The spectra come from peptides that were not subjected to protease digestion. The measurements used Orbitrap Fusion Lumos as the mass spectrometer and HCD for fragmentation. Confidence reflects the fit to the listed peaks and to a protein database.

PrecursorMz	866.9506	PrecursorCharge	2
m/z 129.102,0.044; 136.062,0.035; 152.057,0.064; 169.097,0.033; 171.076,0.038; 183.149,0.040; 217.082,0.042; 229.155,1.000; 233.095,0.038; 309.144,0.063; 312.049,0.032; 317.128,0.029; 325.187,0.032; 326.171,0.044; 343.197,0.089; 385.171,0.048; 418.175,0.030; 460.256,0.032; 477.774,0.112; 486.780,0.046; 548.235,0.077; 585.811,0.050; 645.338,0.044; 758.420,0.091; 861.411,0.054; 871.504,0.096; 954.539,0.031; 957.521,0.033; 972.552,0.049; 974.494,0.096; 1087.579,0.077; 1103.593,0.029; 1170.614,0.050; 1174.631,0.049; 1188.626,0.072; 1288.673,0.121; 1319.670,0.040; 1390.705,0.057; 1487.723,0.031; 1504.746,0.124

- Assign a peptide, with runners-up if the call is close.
    TDPAYKGQILTMANPI: high, 99%

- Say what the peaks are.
  y2: 229.155
y3: 343.197
b2: 217.082
b4: 385.171
b5: 548.235
b8: 861.411
b9: 974.494
b10: 1087.579
b11: 1188.626
b12: 1319.670
b13: 1390.705
b14: 1504.746
y3-H2O: 325.187
y3-NH3: 326.171
b11-H2O: 1170.614
b11-H2O^2+: 585.811
b14-NH3: 1487.723
internal PA: 169.097
internal TM: 233.095
internal MAN: 317.128
internal TMAN: 418.175
internal PAYK: 460.256
internal PAYKGQ: 645.338

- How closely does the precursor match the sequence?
  The computed m/z is 866.9506; the error is therefore +0.1 ppm.

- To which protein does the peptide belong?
  Carbamoyl-phosphate synthase [ammonia], mitochondrial (CPS1, P31327), residues 85 to 100.

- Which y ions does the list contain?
  y2 and y3.

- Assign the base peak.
  m/z 229.155 corresponds to y2, i.e. the last 2 residues (PI), charge 1+.